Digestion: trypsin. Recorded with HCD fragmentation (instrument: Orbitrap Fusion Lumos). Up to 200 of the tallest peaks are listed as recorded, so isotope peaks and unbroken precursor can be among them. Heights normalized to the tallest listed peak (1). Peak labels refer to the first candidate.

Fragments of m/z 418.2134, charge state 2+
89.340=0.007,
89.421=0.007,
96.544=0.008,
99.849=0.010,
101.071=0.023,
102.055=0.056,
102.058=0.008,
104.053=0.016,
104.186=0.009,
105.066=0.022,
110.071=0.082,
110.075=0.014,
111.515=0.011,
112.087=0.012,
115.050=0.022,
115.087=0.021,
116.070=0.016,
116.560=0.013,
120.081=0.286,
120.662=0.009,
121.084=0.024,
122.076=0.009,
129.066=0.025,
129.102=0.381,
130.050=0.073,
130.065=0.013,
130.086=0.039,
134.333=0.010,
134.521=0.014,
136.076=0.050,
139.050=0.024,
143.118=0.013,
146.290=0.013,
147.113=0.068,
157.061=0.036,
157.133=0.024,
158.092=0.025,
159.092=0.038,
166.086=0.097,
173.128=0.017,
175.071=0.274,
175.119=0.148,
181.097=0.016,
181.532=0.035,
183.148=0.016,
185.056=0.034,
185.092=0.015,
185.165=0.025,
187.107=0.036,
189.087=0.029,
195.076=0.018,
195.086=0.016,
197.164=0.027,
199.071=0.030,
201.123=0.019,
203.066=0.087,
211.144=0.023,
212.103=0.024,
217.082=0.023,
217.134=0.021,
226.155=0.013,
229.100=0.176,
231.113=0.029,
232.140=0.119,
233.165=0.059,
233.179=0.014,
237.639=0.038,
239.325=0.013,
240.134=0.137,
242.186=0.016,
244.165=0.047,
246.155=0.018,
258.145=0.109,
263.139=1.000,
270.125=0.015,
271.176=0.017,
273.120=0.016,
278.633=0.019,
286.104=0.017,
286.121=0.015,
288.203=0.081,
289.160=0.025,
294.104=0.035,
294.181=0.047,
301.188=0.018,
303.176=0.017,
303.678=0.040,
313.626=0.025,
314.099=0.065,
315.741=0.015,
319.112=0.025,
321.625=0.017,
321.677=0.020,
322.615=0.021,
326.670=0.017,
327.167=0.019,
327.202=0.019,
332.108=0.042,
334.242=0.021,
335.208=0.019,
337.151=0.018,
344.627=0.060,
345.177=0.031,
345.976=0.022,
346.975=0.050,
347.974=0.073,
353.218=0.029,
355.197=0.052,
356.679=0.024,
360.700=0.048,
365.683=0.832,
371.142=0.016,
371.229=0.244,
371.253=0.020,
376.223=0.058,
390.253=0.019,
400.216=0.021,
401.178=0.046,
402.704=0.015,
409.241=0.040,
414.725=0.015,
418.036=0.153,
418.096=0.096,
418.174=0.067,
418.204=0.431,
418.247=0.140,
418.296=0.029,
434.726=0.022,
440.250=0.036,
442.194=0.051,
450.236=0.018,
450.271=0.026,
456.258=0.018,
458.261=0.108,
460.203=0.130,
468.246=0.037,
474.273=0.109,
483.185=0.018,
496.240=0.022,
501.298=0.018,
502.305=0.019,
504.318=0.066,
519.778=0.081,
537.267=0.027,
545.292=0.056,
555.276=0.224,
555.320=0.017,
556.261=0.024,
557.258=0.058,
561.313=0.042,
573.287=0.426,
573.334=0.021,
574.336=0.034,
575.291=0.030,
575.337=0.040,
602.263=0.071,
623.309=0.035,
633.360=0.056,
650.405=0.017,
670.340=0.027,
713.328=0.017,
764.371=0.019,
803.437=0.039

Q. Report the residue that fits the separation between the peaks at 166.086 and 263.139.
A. The spacing comes out at 97.053. That corresponds to proline (P), residue mass 97.053.

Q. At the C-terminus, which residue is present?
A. Phenylalanine, written F.

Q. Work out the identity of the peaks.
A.
166.086: y1 +F
263.139: y2 +P
376.223: y3 +I
504.318: y4 +K
633.360: y5 +E
360.700: y6(2+) +S
203.066: b2 +DS
332.108: b3 +E
460.203: b4 +K
573.287: b5 +I
670.340: b6 +P
185.056: b2-H2O
314.099: b3-H2O
442.194: b4-H2O
555.276: b5-H2O
556.261: b5-NH3
278.633: b5-NH3(2+)
326.670: b6-H2O(2+)
175.071: a2
545.292: a5
327.167: SEK-H2O internal
345.177: SEK internal
353.218: EKI-H2O internal
371.229: EKI internal
458.261: SEKI internal
102.055: Imm-E
120.081: Imm-F
121.084: Imm-F M+1

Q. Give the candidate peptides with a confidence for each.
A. DSEKIPF [high]

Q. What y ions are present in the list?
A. y1, y2, y3, y4, y5 and y6.

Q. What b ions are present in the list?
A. b2, b3, b4, b5 and b6.